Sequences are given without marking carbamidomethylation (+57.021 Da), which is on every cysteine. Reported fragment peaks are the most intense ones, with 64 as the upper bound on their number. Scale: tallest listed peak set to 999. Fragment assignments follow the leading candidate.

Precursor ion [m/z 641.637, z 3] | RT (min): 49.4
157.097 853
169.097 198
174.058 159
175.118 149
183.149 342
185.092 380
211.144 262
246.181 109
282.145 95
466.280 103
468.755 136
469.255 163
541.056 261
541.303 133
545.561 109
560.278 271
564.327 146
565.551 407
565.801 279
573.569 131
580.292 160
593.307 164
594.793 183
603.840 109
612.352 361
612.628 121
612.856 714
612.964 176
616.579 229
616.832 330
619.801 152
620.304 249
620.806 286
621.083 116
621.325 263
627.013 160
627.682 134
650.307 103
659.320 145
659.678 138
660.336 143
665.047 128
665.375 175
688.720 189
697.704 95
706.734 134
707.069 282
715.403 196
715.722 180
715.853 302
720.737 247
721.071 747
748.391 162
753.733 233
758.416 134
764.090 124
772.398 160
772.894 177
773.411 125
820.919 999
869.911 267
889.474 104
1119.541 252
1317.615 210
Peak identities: 157.097 is a2; 185.092 is b2; 246.181 is y2; 282.145 is b3; 560.278 is y10^2; 594.793 is y11-98^2; 612.628 is y16^3; 612.964 is y16^3+i; 715.853 is y13-98^2; 772.398 is y14-98^2; 772.894 is y14-98^2+i; 820.919 is y15-98^2; 869.911 is y15^2; 1119.541 is y10; 1317.615 is y12-98
Assignment: SPPLLES(+79.97)PDASRESMVK - very high, 99%
Chemical formula: C78H132N21O31PS
Calculated mass: 1921.8856 Da
Bond coverage: 5 of 16
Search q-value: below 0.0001
Taxon: Mus musculus

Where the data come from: Origin (species): Mus musculus. Sample conditions: strain: C57; material: sensorimotor cortex homogenate; treatment: alpha-synuclein preformed fibrils; time: 3 months post-injection; extract: phosphopeptide enrichment (PolyMAC). The proteins were cleaved with trypsin. Mass spectrometer: Orbitrap Fusion Lumos. Fragmentation method: HCD.